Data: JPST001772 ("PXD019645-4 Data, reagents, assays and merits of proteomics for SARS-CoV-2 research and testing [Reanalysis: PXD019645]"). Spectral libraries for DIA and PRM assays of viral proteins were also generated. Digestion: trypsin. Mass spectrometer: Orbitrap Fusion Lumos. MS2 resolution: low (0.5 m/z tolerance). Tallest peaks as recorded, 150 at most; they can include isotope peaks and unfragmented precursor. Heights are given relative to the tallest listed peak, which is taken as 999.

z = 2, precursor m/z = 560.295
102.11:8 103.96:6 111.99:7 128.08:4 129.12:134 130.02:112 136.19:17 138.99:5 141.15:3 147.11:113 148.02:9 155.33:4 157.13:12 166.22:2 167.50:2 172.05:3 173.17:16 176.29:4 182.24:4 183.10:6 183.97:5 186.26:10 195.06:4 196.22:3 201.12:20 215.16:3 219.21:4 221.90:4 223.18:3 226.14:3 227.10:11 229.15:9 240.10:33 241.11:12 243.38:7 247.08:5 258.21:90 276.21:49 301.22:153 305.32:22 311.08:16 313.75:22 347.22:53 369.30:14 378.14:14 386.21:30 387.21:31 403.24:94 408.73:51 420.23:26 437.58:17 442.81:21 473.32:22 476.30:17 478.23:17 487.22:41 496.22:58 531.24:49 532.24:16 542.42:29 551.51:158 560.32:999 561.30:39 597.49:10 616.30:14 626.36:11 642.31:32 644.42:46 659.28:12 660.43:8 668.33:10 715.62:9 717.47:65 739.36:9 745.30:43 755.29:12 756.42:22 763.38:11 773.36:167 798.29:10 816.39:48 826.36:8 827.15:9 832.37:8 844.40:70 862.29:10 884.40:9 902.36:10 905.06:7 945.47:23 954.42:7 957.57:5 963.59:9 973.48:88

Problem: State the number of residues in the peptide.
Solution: A total of 9 residues.

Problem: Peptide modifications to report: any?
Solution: The answer is no.

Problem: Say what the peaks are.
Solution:
147.11 y1
276.21 y2
347.22 y3
476.30 y4
717.47 y6
832.37 y7
963.59 y8
403.24 b3
531.24 b4
644.42 b5
773.36 b6
387.21 b6²⁺
844.40 b7
973.48 b8
487.22 b8²⁺
386.21 b3-NH3
626.36 b5-H2O
756.42 b6-NH3
826.36 b7-H2O
129.12 a1 or y1-H2O
551.51 precursor-H2O²⁺
532.24 b4+i

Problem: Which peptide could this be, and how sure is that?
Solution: RMDKLEAEK, confident

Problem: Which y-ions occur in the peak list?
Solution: y1, y2, y3, y4, y6, y7 and y8.

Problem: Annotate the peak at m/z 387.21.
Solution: What appears at m/z 387.21 is b6²⁺, namely the first 6 residues (RMDKLE), charge 2+.

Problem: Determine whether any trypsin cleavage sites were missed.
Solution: 2 in total, after R1 and K4.